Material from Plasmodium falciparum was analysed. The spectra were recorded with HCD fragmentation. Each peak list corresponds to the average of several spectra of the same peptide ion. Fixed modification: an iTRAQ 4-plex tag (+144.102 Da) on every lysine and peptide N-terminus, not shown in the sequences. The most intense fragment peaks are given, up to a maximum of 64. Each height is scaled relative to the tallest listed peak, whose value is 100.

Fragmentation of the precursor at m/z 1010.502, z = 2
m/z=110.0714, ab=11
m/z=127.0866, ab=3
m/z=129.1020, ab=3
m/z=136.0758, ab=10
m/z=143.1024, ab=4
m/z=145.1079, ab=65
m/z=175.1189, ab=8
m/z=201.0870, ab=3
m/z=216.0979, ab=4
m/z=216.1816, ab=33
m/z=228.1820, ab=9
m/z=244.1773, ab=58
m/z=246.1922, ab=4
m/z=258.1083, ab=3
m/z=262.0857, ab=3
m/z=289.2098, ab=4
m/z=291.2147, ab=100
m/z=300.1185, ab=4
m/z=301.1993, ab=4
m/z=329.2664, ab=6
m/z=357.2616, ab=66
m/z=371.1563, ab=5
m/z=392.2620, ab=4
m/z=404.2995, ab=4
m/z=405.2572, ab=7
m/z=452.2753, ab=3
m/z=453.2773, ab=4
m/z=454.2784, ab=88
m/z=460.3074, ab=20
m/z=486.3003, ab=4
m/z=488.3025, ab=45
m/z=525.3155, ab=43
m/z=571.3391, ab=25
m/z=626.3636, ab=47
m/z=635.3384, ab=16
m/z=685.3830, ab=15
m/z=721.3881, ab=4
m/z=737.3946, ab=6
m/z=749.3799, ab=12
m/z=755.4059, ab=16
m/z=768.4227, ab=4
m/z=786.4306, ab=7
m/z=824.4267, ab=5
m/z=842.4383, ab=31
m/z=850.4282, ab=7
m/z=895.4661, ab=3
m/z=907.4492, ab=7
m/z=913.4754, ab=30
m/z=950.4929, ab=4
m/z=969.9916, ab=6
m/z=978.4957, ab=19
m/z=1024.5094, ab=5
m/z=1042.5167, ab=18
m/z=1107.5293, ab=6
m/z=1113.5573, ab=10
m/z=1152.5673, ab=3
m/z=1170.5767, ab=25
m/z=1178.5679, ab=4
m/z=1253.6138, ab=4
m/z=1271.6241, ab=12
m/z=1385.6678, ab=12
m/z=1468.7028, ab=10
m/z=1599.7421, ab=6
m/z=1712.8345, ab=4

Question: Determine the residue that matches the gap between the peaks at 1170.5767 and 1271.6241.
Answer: The gap equals 101.0474 and corresponds to threonine (T), which has a residue mass of 101.0477.

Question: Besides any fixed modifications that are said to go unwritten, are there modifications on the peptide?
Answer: Yes, it has oxidation on M4.

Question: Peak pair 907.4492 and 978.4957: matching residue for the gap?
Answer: Between the peaks lies a gap of 71.0465, matching alanine (A), for which the residue mass is 71.0371.

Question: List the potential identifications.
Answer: VLMM(ox)NTGAEASETAYK [firm]

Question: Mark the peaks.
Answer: 291.21 [y1], 454.28 [y2], 525.32 [y3], 626.36 [y4], 755.41 [y5], 842.44 [y6], 913.48 [y7], 1042.52 [y8], 1113.56 [y9], 1170.58 [y10], 1271.62 [y11], 1385.67 [y12], 244.18 [b1], 357.26 [b2], 488.30 [b3], 635.34 [b4], 749.38 [b5], 850.43 [b6], 907.45 [b7], 978.50 [b8], 1107.53 [b9], 1178.57 [b10], 737.39 [y5-18], 824.43 [y6-18], 895.47 [y7-18], 1024.51 [y8-18], 1152.57 [y10-18], 1253.61 [y11-18], 1468.70 [y13-64], 1599.74 [y14-64], 1712.83 [y15-64], 571.34 [b4-64], 685.38 [b5-64], 786.43 [b6-64], 216.18 [a1], 329.27 [a2], 460.31 [a3], 721.39 [a5], 950.49 [a8], 201.09 [internal AE], 216.10 [internal NT], 258.11 [internal GAE], 262.09 [internal M(ox)N], 136.08 [immonium Y], 145.11 [tag ion]

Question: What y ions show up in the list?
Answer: y1, y2, y3, y4, y5, y6, y7, y8, y9, y10, y11 and y12.

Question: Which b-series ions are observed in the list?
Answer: b1, b2, b3, b4, b5, b6, b7, b8, b9 and b10.

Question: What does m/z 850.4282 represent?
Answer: That peak, m/z 850.4282, is b6: the first 6 residues (VLMMNT), charge 1+.